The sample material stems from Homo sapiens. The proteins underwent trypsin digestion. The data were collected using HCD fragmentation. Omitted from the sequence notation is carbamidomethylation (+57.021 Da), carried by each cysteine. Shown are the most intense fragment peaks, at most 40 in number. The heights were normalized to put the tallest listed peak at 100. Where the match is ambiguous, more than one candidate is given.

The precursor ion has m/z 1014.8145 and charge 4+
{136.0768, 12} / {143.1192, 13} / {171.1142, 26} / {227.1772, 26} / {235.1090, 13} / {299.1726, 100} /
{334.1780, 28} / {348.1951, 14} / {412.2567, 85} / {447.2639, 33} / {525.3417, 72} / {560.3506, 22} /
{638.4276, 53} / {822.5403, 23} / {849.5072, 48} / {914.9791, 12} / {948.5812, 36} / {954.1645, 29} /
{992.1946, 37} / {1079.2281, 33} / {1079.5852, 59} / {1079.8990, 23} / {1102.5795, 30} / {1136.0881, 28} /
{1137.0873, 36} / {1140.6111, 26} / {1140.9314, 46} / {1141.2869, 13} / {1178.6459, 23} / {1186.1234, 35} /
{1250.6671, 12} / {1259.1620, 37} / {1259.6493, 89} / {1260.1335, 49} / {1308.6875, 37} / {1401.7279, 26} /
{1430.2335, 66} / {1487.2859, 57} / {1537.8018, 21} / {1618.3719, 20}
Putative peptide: AVQLLILAYVIGWVFVWEKGYQETDSVVSSVTTKVK
Confidence: very likely
Alternatives: none found
Precursor mass error: +6.5 ppm
Share of listed intensity explained: 56%
Species: Homo sapiens
Peak labels:
b3: 299.1726
b4: 412.2567
b5: 525.3417
y25++: 1430.2335
b6: 638.4276
y8: 849.5072
y23++: 1308.6875
y22++: 1259.1620
y9: 948.5812
internal-LAYV: 447.2639
y29+++: 1102.5795
internal-AYV: 334.1780
y20++: 1136.0881
b2: 171.1142
y24++: 1401.7279
internal-LL: 227.1772
b8: 822.5403
internal-LAY: 348.1951
a2: 143.1192
internal-AY: 235.1090
Y immonium: 136.0768